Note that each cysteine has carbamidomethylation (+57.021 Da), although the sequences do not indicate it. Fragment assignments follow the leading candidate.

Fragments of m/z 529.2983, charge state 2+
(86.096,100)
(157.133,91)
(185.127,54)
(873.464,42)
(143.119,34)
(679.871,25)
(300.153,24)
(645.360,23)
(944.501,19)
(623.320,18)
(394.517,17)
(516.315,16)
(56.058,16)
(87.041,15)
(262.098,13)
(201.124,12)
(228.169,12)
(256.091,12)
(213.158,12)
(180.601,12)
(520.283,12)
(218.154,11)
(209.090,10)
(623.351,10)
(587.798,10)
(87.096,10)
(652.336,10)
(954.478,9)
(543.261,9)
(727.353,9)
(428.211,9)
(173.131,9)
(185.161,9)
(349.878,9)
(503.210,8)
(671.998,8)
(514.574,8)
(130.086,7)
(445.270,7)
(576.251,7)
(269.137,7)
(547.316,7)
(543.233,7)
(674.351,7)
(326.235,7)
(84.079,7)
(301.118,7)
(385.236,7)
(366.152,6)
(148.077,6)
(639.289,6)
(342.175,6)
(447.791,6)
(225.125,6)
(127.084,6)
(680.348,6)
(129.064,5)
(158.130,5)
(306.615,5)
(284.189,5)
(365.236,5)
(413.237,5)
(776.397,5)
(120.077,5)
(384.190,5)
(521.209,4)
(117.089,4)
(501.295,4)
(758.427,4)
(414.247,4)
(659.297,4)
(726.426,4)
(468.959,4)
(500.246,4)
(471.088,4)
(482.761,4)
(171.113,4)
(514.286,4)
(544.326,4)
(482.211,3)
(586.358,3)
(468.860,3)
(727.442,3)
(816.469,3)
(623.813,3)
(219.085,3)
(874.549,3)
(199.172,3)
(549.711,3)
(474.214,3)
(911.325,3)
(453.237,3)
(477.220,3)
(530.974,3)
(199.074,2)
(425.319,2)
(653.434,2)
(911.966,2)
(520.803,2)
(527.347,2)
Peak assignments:
ion	m/z
y2+	218.154
y4+	445.270
y5+	516.315
y6+	645.360
y7+	758.427
y8+	873.464
y9+	944.501
b2+	185.127
b3+	300.153
b4+	413.237
b7+	727.353
y1-NH3+	130.086
y2-NH3+	201.124
a2+	157.133
precursor-H2O++	520.283
internal IEAN	428.211
imm L/I	86.096
Leading candidate: LADIEANLAK
P(correct): 99%
PTMs: none
Theoretical neutral mass: 1056.5815 Da
Intensity explained: 44%
Bonds covered: 8 of 9
Order not fixed by the main ion series: A9-K10

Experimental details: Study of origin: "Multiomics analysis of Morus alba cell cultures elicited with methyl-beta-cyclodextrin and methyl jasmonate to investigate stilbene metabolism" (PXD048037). The sample material stems from Morus alba. Sample details: material: suspension culture cells; extract: total protein, phenol extraction, tryptic digest; treatment: control (unelicited); time: 24 h. Proteins were digested with trypsin. Instrument = 6550 iFunnel Q-TOF LC/MS; fragmentation = CID.